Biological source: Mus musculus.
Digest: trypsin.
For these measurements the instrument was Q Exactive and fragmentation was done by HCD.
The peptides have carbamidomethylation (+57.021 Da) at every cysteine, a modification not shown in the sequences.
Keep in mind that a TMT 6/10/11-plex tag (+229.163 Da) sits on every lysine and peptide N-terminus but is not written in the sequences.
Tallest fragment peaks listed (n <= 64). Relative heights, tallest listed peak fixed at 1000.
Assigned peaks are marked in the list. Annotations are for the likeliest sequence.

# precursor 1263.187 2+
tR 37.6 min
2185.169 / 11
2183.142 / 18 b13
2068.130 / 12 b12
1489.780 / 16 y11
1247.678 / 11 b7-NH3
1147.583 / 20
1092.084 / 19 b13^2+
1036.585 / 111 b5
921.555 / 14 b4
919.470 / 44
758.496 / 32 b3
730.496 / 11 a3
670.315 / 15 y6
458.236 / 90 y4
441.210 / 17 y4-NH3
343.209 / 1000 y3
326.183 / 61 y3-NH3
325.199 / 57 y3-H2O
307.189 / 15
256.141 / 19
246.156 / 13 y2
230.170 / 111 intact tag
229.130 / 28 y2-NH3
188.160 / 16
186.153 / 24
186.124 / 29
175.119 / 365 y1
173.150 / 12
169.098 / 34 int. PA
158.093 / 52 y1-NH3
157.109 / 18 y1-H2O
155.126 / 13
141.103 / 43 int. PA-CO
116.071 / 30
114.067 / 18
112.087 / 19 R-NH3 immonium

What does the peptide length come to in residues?
16 residues in total.

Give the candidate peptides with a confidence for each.
NGKYDLDFKSPDDPAR (prob. 99%)

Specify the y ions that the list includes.
y1, y2, y3, y4, y6 and y11.

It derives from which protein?
Beta-enolase (Eno3, P21550), residues 254 to 269.

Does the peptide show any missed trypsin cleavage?
The count is 2, after K3 and K9.

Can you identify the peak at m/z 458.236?
The identity of the m/z 458.236 peak is y4: the last 4 residues (DPAR), charge 1+.